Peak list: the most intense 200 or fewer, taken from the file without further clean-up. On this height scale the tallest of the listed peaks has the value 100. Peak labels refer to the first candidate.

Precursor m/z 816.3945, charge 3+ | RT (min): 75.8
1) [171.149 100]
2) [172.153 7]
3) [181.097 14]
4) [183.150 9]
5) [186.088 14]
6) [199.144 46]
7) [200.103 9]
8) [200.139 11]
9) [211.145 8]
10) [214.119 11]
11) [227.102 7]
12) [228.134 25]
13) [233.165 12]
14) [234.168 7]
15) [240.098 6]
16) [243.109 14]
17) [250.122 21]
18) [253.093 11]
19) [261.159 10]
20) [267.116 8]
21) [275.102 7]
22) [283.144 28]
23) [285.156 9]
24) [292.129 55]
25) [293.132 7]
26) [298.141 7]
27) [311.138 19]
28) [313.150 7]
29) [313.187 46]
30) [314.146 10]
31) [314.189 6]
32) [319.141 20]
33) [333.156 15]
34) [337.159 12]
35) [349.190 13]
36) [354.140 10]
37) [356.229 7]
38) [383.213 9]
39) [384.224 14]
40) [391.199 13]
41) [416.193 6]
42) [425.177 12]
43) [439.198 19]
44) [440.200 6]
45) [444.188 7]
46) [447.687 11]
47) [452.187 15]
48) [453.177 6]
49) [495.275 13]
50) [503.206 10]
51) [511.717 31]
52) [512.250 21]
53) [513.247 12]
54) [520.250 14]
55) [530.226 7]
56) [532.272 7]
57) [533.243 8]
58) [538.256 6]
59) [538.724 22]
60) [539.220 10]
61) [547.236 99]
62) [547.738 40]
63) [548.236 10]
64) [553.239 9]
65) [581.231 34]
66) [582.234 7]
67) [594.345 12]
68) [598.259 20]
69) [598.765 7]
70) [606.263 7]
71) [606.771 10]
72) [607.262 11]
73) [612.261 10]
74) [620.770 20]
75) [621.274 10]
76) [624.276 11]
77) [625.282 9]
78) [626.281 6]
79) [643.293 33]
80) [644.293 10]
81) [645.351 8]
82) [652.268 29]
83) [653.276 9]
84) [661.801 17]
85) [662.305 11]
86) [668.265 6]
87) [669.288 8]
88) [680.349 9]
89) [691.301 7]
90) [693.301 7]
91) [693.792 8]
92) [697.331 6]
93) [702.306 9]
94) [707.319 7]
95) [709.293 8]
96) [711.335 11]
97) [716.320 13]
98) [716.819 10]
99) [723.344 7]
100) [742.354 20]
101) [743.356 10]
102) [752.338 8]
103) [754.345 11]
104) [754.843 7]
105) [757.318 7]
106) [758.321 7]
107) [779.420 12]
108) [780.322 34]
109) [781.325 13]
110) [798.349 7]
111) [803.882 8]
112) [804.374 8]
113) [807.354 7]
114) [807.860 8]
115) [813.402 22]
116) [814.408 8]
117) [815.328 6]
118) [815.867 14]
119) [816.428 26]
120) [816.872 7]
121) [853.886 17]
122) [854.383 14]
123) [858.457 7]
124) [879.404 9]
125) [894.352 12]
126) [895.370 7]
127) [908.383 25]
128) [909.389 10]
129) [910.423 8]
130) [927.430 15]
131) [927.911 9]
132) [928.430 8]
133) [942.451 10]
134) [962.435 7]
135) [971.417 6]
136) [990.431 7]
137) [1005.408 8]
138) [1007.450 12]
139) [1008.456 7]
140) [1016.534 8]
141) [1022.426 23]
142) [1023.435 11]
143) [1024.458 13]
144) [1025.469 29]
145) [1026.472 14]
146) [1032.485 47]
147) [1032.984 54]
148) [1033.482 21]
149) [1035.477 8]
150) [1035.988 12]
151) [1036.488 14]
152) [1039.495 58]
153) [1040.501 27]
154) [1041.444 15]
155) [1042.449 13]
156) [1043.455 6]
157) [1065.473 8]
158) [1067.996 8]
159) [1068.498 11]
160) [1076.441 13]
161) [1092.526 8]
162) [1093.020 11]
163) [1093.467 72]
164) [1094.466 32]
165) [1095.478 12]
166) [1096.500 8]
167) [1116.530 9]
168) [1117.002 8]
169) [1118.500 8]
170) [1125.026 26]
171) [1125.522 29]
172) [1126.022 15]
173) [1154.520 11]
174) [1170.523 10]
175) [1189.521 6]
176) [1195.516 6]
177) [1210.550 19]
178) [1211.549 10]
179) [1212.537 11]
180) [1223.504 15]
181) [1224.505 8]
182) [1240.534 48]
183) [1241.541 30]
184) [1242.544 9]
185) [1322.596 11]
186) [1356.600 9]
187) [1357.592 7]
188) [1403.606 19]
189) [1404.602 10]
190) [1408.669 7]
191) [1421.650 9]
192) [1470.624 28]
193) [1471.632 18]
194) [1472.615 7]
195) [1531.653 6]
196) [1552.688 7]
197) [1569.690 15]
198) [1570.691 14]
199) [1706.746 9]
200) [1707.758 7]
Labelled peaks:
250.122	y2 +CK
349.190	y3 +V
512.250	y4 +Y
643.293	y5 +M
742.354	y6 +V
813.402	y7 +A
942.451	y8 +E
1039.495	y9 +P
520.250	y9(2+)
1154.520	y10 +D
1470.624	y13 +NSD
1569.690	y14 +V
1706.746	y15 +H
853.886	y15(2+)
1032.485	y18(2+) +PIF
1067.996	y19(2+) +A
1125.026	y20(2+) +N
199.144	b2 +VV
313.187	b3 +N
384.224	b4 +A
1408.669	b13
171.149	a2
356.229	a4
285.156	internal VNA
298.141	internal PEA
495.275	internal PIFH
172.153	a2 isotope
314.189	b3 isotope
644.293	y5 isotope
743.356	y6 isotope
814.408	y7 isotope
854.383	y15(2+) isotope
1032.984	y18(2+) isotope
1033.482	y18(2+) 2nd isotope
1040.501	y9 isotope
1068.498	y19(2+) isotope
1125.522	y20(2+) isotope
1126.022	y20(2+) 2nd isotope
1471.632	y13 isotope
1570.691	y14 isotope
1707.758	y15 isotope
Peptide: VVNAPIFHVNSDDPEAVMYVCK - 0.99
Molecular formula: C109H167N27O33S2; Calculated monoisotopic mass: 2446.1661 Da; Precursor mass error: -1.8 ppm; Bond coverage: 15 of 21; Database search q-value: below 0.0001; From protein: 2-oxoglutarate dehydrogenase complex component E1 (Ogdh, Q60597); Protein positions: 467-488; Observed mass: 2446.162 Da

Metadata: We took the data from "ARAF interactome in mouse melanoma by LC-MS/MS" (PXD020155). Sample: Mus musculus. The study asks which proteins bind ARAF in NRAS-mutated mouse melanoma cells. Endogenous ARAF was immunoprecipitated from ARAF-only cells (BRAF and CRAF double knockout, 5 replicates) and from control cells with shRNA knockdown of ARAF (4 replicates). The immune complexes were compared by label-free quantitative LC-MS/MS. The sample: strain: NRAS-mutated mouse melanoma cells; material: cultured melanoma cells; medium: HAM F-12 with 10% fetal bovine serum; extract: anti-ARAF immunoprecipitation, on-bead tryptic digest. Digestion enzyme: trypsin. MS2 spectra: HCD, acquired on Q Exactive HF-X.